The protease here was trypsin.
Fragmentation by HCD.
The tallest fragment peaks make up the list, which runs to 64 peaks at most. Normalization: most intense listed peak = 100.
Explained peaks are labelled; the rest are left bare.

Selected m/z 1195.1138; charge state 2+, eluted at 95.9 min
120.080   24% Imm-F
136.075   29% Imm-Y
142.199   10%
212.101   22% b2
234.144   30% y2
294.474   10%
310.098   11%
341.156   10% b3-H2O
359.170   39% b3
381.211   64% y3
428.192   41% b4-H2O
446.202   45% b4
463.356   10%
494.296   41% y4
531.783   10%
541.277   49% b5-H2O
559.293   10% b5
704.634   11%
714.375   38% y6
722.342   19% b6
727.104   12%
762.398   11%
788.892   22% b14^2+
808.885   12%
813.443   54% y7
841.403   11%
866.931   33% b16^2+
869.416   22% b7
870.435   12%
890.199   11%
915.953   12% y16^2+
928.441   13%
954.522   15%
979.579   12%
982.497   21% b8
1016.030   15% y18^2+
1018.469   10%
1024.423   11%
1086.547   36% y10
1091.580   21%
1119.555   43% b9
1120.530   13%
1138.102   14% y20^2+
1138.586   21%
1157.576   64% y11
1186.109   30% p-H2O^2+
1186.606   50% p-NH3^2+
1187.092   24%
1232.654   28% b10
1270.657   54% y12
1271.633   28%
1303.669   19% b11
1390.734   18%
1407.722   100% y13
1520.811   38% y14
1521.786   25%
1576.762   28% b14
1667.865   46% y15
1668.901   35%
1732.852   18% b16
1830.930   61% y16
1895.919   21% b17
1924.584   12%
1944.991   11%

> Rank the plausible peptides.
* NPFSIYFLHLASADVGYLFSK (confident, 99%)

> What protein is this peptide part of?
Mas-related G-protein coupled receptor member F (MRGPRF, Q96AM1), residues 76 to 96.

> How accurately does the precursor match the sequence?
Calculation gives m/z 1195.1150, hence an error of -1.0 ppm.

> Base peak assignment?
Peak m/z 1407.722 -> y13: the last 13 residues (HLASADVGYLFSK), charge 1+.